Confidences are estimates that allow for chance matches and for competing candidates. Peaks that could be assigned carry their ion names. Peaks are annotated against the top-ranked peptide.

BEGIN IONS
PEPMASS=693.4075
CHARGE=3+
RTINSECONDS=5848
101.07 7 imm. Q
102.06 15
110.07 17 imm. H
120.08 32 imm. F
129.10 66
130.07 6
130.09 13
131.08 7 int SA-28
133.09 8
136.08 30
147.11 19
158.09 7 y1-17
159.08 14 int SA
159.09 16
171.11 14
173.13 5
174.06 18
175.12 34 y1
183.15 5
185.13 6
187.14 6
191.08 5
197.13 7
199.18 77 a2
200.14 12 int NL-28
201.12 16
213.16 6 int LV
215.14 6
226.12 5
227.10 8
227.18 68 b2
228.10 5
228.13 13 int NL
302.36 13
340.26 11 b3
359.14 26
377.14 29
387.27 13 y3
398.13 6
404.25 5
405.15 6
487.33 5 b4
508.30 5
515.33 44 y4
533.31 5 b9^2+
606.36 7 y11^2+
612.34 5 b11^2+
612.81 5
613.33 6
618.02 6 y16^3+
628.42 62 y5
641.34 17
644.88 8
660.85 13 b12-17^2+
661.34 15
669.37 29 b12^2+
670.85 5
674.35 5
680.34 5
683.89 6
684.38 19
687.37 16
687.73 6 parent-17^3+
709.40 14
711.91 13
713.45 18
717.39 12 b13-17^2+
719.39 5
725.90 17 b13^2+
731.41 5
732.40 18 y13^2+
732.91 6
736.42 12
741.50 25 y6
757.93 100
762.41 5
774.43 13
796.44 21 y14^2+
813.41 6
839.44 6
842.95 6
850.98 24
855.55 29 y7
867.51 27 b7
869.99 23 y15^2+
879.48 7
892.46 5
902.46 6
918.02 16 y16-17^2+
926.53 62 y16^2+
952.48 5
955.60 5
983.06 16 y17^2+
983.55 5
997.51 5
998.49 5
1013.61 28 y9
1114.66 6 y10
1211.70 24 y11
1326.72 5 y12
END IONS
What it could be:
  ILLFKHDPTSANLLQLVR (prob. 99%)
Elemental formula: C96H160N26O25
Precursor error: -2.0 ppm
Protein match: Serine/threonine-protein kinase D2 (PRKD2, Q9BZL6)
Residues: 93-110

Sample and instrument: The specimen is from Homo sapiens. Sample details: material: cultured breast cancer cells. Protease used: trypsin. MS/MS fragmentation: HCD.